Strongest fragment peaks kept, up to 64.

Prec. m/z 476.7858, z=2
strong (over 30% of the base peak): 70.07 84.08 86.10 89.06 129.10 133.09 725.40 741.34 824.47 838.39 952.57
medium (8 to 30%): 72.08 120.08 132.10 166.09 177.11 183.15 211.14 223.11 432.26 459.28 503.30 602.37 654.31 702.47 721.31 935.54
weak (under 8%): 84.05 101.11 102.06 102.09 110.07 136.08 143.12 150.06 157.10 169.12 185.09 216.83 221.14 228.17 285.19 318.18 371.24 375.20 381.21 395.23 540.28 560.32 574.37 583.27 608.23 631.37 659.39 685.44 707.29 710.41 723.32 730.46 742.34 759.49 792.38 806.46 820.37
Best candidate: KVGKFGLGF [0.99]
Mods: none
Molecular formula: C47H73N11O10
Precursor mass error: +3.0 ppm
Matched intensity: 36%
Cleavages seen: 6 of 8
From protein: Sacsin (SACS, Q9NZJ4)
Stretches of unproven order: F5-L7
Fragment annotation: 72.08 = Imm-V | 84.08 = Imm-K-17 | 86.10 = Imm-L/I | 101.11 = a_1 | 120.08 = Imm-F | 166.09 = y_1 | 211.14 = b_2-17 | 223.11 = y_2 | 228.17 = b_2 | 285.19 = b_3 | 318.18 = y_3-18 | 375.20 = y_4-18 | 432.26 = internal VGKF | 540.28 = y_5 | 702.47 = a_7 | 725.40 = y_7 | 730.46 = b_7 | 824.47 = y_8

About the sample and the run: The sample was obtained from Homo sapiens. Conditions of this sample: extract: MHC class I immunoprecipitated peptides. Take into account that no protease digestion was applied to these peptides. Tandem mass spectra were obtained on orbitrap.